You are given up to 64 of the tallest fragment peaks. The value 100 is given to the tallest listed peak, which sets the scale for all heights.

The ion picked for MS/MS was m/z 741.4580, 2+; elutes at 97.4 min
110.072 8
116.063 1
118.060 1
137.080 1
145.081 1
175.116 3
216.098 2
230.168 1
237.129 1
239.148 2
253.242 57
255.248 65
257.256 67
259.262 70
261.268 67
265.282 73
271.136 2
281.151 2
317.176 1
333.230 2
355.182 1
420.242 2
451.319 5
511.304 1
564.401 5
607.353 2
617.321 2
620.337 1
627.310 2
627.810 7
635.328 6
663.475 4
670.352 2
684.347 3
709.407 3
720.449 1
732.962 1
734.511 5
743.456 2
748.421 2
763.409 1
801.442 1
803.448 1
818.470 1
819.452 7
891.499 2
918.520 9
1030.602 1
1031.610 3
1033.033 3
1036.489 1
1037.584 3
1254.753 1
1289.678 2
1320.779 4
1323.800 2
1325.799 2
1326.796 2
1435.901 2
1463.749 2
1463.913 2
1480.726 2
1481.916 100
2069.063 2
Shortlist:
  [TMTpro]-DSQLAVLK[TMTpro]	90%
Bonds covered: 6 of 7
Source protein: Golgin subfamily A member 5 (Golga5, G3I1H4)
Position in protein: 300-307
Observed mass: 1480.901 Da
Order not fixed by the main ion series: S2-Q3
Identified fragments:
- 451.319: y(1)
- 564.401: y(2)
- 663.475: y(3)
- 734.511: y(4)
- 420.242: b(1)
- 635.328: b(3)
- 748.421: b(4)
- 819.452: b(5)
- 918.520: b(6)
- 1031.610: b(7)
- 617.321: b(3)-H2O
- 801.442: b(5)-H2O
- 732.962: precursor-NH3^2+
- 1481.916: precursor

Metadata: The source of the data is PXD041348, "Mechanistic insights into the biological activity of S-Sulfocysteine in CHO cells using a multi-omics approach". Source organism: Cricetulus griseus. Conditions of this sample: run type: fraction series; strain: CHO-K1 GS; material: cells; extract: tryptic peptides, high pH reversed-phase fraction; fraction: fraction 3. Enzyme: trypsin. Measured on timsTOF Pro.